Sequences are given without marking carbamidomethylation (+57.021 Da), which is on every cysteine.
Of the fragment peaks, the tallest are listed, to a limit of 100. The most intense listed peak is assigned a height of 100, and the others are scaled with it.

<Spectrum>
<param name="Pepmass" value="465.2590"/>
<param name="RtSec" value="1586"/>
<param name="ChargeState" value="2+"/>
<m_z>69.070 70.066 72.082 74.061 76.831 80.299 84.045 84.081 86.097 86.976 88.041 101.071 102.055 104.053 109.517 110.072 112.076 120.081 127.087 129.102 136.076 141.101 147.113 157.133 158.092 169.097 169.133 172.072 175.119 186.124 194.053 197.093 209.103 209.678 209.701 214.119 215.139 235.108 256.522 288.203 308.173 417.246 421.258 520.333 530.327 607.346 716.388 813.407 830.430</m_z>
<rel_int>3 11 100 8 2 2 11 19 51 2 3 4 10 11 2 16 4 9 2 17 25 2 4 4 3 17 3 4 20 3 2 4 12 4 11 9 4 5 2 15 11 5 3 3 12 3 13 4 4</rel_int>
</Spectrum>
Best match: VNGEIEIR
Confidence: high, 99%
Lower-ranked matches: none close
PTMs: none; Molecular formula: C39H68N12O14; Monoisotopic mass: 928.4978 Da; Precursor mass error: +6.1 ppm; Matched intensity: 54%; Bond coverage: 6 of 7; Protein: Synapsin III (SYN3, A0ABI7ZEI3); Precursor neutral mass: 928.503 Da
What each peak is:
  72.08 imm V
  84.05 imm E-H2O
  86.10 imm L/I
  102.06 imm E
  158.09 y1-NH3
  172.07 int(NG)
  175.12 y1
  186.12 a2
  197.09 b2-NH3
  214.12 b2
  288.20 y2
  417.25 y3
  530.33 y4
  716.39 y6
  813.41 y7-NH3
  830.43 y7

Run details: The origin of the sample is Felis catus. Proteolytic enzyme: trypsin. Note that the data were acquired on Q Exactive HF with HCD fragmentation.